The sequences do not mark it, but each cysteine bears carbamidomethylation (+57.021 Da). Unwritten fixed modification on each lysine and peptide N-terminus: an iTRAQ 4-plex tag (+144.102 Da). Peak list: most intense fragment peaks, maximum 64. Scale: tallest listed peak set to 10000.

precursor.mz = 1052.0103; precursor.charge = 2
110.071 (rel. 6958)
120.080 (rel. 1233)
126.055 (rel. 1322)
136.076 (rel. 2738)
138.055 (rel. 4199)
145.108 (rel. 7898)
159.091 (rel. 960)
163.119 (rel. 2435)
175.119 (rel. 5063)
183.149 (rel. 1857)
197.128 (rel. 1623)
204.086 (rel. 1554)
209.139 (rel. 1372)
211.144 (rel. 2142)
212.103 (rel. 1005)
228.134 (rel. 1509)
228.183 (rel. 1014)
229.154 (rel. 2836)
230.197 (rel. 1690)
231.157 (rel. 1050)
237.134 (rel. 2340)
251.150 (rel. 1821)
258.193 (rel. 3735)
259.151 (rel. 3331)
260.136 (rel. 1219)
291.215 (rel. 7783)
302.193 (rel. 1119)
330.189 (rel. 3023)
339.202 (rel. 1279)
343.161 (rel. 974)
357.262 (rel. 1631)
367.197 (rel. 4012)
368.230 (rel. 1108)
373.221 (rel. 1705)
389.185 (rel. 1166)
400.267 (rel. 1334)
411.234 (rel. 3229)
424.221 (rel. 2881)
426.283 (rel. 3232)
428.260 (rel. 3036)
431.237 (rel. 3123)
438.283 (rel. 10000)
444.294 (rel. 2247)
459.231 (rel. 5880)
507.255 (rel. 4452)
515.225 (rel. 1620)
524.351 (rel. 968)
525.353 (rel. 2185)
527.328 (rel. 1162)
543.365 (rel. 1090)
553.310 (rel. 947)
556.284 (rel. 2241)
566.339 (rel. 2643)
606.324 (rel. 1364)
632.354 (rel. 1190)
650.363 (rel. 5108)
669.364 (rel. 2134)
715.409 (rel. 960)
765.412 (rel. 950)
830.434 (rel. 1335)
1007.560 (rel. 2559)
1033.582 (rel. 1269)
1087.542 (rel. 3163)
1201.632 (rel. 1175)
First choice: IVSVGDDQEIHVYDCPI
Reliability: 0.99
Calculated mass: 2102.0112 Da
Precursor mass error: -2.5 ppm
Explained intensity: 29%
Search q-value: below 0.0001
Taxon: Mus musculus
Neutral mass: 2102.006 Da
Explained peaks:
imm H	110.071
imm Y	136.076
tag ion	145.108
y2-H2O	211.144
y2	229.154
a1	230.197
b1	258.193
b2	357.262
y3	389.185
b3-H2O	426.283
b3	444.294
internal HVYD	515.225
b4-H2O	525.353
b4	543.365
b6	715.409
b7	830.434
b9	1087.542

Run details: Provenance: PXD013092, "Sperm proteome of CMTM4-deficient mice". The origin of the sample is Mus musculus. The sample: material: sperm; itraq mix: Cmtm4 knockout and wild type. The sample was digested using trypsin. Which instrument? Q Exactive.